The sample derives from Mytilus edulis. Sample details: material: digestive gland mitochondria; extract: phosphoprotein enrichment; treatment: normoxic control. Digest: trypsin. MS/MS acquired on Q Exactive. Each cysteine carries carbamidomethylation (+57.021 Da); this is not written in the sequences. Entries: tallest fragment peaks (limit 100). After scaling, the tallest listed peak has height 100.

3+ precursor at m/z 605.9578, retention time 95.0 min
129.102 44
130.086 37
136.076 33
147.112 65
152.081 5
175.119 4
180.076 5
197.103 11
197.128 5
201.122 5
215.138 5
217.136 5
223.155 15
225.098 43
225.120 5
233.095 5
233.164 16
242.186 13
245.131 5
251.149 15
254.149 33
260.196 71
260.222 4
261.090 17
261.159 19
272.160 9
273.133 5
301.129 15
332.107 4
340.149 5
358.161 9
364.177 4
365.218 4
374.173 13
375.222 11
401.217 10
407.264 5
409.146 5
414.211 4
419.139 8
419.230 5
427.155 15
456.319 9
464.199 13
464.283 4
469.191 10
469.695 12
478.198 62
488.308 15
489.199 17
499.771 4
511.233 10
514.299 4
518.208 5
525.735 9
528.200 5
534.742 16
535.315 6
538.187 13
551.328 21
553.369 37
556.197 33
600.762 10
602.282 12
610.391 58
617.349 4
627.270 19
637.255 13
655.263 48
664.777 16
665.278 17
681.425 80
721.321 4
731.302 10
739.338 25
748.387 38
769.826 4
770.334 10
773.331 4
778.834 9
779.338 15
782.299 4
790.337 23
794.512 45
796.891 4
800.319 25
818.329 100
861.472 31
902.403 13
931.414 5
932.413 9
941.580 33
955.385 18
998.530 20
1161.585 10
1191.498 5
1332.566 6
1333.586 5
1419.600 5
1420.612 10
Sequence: HSSDEVYHIMELDLK (99%)
Mods: none | Calculated mass: 1814.8509 Da | Precursor mass error: +0.4 ppm | Bond coverage: 12 of 14 | Protein: Failed axon connections homolog (MEDL_21447, A0A8S3RQK6) | Protein positions: 187-201 | Neutral mass: 1814.852 Da
Peak identities:
mz,ion
147.112,y1
260.196,y2
375.222,y3
488.308,y4
617.349,y5
748.387,y6
861.472,y7
998.530,y8
499.771,y8^2
1161.585,y9
225.098,b2
427.155,b4
556.197,b5
655.263,b6
818.329,b7
955.385,b8
478.198,b8^2
534.742,b9^2
664.777,b11^2
721.321,b12^2
778.834,b13^2
129.102,y1-H2O
130.086,y1-NH3
242.186,y2-H2O
409.146,b4-H2O
538.187,b5-H2O
637.255,b6-H2O
800.319,b7-H2O
469.191,b8-H2O^2
525.735,b9-H2O^2
769.826,b13-H2O^2
197.103,a2
528.200,a5
627.270,a6
790.337,a7
217.136,int IM-CO
223.155,int HI-CO
233.095,int ME-CO
245.131,int IM
251.149,int HI
261.090,int ME
273.133,int YH-CO
301.129,int YH
332.107,int SDE
340.149,int ELD-H2O
358.161,int ELD
374.173,int IME
414.211,int YHI
419.139,int SSDE
489.199,int MELD
511.233,int HIME
136.076,immonium Y
469.695,b8-H2O^2 13C
665.278,b11^2 13C
779.338,b13^2 13C
Likely co-fragmented peptide: GTIFLAGPPLVK (2+, m/z 606.87): b3 272.160, b4 419.230, y4 456.319, y5 553.369, y6 610.391, y7 681.425, y8 794.512, y9 941.580